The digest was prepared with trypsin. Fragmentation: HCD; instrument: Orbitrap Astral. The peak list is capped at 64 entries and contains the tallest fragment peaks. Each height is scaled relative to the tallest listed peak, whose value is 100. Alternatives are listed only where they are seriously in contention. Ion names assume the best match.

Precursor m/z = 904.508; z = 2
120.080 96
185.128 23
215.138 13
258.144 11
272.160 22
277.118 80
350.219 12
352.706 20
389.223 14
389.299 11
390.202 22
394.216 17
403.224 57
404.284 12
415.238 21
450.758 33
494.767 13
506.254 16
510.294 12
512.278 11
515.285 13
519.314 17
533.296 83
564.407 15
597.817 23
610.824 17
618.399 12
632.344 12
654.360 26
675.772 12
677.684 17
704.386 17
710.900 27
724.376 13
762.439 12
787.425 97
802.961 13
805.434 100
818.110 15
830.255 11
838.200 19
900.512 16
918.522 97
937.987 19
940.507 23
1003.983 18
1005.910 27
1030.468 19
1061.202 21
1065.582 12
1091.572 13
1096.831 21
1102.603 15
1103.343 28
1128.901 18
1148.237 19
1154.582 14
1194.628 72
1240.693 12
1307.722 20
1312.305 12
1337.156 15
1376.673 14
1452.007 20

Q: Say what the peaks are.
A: 805.434 (b(5)); 918.522 (b(6)); 787.425 (b(5)-H2O); 120.080 (Imm-F); 1194.628 (b(8)); 390.202 (internal LFE); 272.160 (internal GTL); 1307.722 (b(9)); 704.386 (b(4)); 519.314 (b(2)); 900.512 (b(6)-H2O); 1065.582 (b(7)); 404.284 (b(1))

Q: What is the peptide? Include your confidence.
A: [+304.2071]-VDQGTLFELILAAN [99%]